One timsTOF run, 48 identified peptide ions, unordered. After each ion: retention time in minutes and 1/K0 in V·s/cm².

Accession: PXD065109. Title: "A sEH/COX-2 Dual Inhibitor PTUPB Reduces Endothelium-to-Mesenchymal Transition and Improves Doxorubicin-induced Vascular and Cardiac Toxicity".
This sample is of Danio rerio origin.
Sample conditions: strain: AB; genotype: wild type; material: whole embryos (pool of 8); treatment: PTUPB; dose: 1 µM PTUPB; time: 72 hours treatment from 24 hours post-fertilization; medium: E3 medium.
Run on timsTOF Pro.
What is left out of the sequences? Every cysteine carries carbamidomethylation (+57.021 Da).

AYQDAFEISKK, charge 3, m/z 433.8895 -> 1/K0 0.704, RT 29.4 min
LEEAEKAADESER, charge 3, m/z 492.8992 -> 1/K0 0.760, RT 19.7 min
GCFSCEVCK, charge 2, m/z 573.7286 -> 1/K0 0.846, RT 24.1 min
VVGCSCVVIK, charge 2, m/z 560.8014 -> 1/K0 0.848, RT 29.1 min
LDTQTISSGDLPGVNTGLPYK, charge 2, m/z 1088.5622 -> 1/K0 1.171, RT 58.0 min
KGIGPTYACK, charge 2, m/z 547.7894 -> 1/K0 0.841, RT 21.7 min
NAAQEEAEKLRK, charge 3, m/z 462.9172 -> 1/K0 0.713, RT 21.8 min
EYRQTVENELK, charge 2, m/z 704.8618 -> 1/K0 0.950, RT 25.4 min
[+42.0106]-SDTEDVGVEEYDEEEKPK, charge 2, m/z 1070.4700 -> 1/K0 1.160, RT 40.1 min
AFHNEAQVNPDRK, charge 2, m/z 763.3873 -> 1/K0 0.975, RT 19.8 min
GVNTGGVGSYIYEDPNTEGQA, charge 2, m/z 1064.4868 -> 1/K0 1.081, RT 40.9 min
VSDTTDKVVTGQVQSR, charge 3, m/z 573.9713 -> 1/K0 0.778, RT 23.7 min
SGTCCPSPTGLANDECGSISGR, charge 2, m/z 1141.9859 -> 1/K0 1.158, RT 41.3 min
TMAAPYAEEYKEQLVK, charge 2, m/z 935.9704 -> 1/K0 1.189, RT 67.6 min
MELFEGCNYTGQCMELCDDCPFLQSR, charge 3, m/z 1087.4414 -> 1/K0 1.007, RT 66.2 min
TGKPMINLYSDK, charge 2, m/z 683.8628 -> 1/K0 0.927, RT 31.4 min
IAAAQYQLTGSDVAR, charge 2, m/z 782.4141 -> 1/K0 0.991, RT 49.1 min
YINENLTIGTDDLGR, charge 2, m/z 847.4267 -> 1/K0 1.038, RT 56.6 min
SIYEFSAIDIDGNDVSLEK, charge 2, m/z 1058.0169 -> 1/K0 1.166, RT 65.0 min
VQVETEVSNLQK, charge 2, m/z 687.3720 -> 1/K0 0.941, RT 45.5 min
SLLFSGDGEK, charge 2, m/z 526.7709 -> 1/K0 0.817, RT 34.4 min
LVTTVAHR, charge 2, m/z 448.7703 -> 1/K0 0.792, RT 20.4 min
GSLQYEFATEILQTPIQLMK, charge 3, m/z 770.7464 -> 1/K0 0.992, RT 68.1 min
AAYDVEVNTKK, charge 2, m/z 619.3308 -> 1/K0 0.934, RT 23.4 min
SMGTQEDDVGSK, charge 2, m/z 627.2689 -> 1/K0 0.875, RT 19.4 min
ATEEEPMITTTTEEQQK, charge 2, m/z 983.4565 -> 1/K0 1.093, RT 41.2 min
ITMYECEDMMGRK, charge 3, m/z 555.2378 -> 1/K0 0.807, RT 64.0 min
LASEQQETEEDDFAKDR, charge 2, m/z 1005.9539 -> 1/K0 1.148, RT 56.5 min
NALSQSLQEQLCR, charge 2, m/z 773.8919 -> 1/K0 0.987, RT 56.5 min
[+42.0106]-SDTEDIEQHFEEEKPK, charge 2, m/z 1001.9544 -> 1/K0 1.152, RT 59.3 min
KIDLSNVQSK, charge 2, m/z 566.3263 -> 1/K0 0.872, RT 24.8 min
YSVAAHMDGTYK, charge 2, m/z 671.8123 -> 1/K0 0.916, RT 26.3 min
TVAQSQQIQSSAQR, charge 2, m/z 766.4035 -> 1/K0 0.964, RT 20.8 min
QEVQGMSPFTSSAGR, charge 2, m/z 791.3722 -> 1/K0 0.986, RT 51.3 min
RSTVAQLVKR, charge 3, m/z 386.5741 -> 1/K0 0.702, RT 22.7 min
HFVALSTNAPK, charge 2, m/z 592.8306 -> 1/K0 0.935, RT 28.0 min
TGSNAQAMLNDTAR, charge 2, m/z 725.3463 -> 1/K0 0.946, RT 27.2 min
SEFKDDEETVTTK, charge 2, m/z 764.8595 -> 1/K0 0.985, RT 23.0 min
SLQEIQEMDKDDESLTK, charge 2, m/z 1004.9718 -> 1/K0 1.135, RT 61.8 min
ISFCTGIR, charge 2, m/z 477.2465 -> 1/K0 0.788, RT 57.5 min
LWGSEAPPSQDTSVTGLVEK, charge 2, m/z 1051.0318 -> 1/K0 1.162, RT 58.1 min
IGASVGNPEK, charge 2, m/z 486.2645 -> 1/K0 0.789, RT 21.9 min
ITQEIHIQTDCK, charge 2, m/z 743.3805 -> 1/K0 0.994, RT 27.1 min
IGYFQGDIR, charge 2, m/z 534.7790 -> 1/K0 0.831, RT 57.7 min
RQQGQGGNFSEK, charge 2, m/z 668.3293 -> 1/K0 0.883, RT 16.0 min
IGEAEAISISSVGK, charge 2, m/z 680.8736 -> 1/K0 0.929, RT 54.5 min
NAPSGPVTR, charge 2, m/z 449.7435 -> 1/K0 0.748, RT 18.9 min
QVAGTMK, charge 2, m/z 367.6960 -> 1/K0 0.698, RT 15.5 min